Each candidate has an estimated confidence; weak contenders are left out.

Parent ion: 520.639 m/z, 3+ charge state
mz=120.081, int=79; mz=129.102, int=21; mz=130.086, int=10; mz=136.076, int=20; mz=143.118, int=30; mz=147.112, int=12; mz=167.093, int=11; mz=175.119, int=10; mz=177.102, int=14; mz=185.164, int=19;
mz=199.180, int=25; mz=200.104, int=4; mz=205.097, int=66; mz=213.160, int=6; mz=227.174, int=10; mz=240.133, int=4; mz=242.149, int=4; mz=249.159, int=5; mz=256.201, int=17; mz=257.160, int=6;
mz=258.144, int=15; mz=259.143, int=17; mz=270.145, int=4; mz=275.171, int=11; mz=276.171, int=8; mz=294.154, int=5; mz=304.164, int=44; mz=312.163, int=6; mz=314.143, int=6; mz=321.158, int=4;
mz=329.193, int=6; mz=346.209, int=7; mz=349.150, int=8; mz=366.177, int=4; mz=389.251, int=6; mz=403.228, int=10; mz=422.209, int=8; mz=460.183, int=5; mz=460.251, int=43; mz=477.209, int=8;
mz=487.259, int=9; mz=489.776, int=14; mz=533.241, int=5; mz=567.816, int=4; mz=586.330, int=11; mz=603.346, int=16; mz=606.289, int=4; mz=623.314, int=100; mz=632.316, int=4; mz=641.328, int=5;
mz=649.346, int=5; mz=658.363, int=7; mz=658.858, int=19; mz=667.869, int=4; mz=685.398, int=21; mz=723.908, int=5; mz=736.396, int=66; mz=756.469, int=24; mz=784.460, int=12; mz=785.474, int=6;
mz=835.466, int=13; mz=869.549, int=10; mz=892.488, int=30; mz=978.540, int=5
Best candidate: ILQAGVH[Carbamidomethyl]VVVGTPGR
Confidence: highly likely, 90%
PTMs: carbamidomethylation on H7; Molecular formula: C69H118N22O19; Monoisotopic mass: 1558.8944 Da; Share of listed intensity explained: 18%; Backbone bonds with an ion: 11 of 14; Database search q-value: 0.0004; Measured neutral mass: 1558.895 Da; Residues whose order the peaks leave open: G5-V6, G11-T12, P13-G14
Peak assignments:
  175.119 y1
  329.193 y3
  487.259 y5
  586.330 y6
  685.398 y7
  784.460 y8
  978.540 y9
  489.776 y9^2
  567.816 y11^2
  603.346 y12^2
  723.908 y14^2
  227.174 b2
  312.163 y3-NH3
  658.363 y13-H2O^2
  658.858 y13-NH3^2
  199.180 a2

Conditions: The analysed material came from Arabidopsis thaliana. Experimental condition: material: anthers; time: flower stage 12-15; extract: immunoprecipitate. The peptides come from proteins digested with trypsin. Precursors were fragmented using HCD; instrument: LTQ.